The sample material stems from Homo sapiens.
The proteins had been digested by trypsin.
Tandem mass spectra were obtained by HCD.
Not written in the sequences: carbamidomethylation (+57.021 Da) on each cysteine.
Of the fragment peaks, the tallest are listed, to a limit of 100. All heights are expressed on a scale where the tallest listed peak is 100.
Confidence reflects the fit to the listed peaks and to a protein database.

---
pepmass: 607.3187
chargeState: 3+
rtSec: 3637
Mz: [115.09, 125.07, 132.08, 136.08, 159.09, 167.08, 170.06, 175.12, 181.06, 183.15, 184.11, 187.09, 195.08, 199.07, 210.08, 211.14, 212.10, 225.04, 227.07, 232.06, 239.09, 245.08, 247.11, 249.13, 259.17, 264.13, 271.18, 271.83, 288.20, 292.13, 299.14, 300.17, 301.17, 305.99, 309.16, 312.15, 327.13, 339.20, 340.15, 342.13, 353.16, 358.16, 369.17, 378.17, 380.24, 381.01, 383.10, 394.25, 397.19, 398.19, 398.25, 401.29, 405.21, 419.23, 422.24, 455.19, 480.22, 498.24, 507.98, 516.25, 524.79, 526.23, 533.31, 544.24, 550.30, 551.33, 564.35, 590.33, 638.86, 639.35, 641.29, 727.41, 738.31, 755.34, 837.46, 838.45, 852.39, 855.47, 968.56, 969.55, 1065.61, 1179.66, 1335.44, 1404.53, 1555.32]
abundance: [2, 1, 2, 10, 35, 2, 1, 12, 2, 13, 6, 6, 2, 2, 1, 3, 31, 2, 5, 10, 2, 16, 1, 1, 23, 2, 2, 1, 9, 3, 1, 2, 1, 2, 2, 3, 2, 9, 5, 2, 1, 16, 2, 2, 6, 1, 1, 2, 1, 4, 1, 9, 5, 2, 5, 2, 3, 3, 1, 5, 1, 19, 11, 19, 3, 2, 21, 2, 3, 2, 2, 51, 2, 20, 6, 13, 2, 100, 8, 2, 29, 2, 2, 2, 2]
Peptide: EDLWPNPLQYYLLR
Confidence: 99%
PTMs: none; Formula: C87H126N20O23; Monoisotopic mass: 1818.9305 Da; Cleavages seen: 12 of 13; Organism: Homo sapiens; Stretches of unproven order: E1-D2
Labelled peaks: 136.08 = imm(Y); 159.09 = imm(W); 175.12 = y_1; 183.15 = internal-PL-CO; 184.11 = internal-PN-CO; 211.14 = internal-PL; 212.10 = internal-PN; 227.07 = b_2-H2O; 245.08 = b_2; 264.13 = internal-QY-CO; 271.18 = y_2-NH3; 288.20 = y_2; 292.13 = internal-QY; 299.14 = internal-YY-CO; 300.17 = internal-LW; 309.16 = internal-PNP; 327.13 = internal-YY; 339.20 = internal-PLQ; 340.15 = b_3-H2O; 358.16 = b_3; 398.19 = internal-WPN; 401.29 = y_3; 405.21 = internal-LQY; 422.24 = internal-PNPL; 455.19 = internal-QYY; 516.25 = a_4; 524.79 = y_8-NH3^2+; 526.23 = b_4-H2O; 533.31 = y_8^2+; 544.24 = b_4; 550.30 = internal-PNPLQ; 564.35 = y_4; 590.33 = y_9^2+; 638.86 = y_10^2+; 641.29 = b_5; 727.41 = y_5; 738.31 = b_6-NH3; 755.34 = b_6; 838.45 = y_6-NH3; 852.39 = b_7; 855.47 = y_6; 968.56 = y_7; 1065.61 = y_8; 1179.66 = y_9